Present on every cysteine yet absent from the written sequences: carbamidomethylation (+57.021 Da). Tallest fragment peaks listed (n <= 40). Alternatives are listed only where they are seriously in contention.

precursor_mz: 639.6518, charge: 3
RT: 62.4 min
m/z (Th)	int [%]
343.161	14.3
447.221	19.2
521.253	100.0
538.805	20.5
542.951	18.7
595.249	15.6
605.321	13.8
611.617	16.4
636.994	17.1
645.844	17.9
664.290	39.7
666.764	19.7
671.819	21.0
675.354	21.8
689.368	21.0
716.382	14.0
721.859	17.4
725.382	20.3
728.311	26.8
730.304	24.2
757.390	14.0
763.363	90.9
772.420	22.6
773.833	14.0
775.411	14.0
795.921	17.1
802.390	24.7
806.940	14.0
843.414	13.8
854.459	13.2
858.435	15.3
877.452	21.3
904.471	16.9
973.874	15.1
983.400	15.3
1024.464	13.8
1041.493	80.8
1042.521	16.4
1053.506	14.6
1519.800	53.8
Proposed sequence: EKYENVIPTINDYYR (90%)
Mods: none
Precursor error: +1.0 ppm
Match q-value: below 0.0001
Precursor neutral mass: 1915.934 Da
Assignments: 730.304 -> y5 | 843.414 -> y6 | 1041.493 -> y8 | 521.253 -> y8^2 | 664.290 -> b5 | 763.363 -> b6 | 1024.464 -> y8-NH3 | 675.354 -> y11-H2O^2 | 858.435 -> b7-H2O | 343.161 -> internal ENV

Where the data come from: The sample material stems from Flavobacterium johnsoniae. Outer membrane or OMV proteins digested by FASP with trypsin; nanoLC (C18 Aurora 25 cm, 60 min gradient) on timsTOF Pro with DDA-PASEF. Recorded for this sample: medium: CYE medium. Digestion enzyme: trypsin. Spectra were acquired on timsTOF Pro.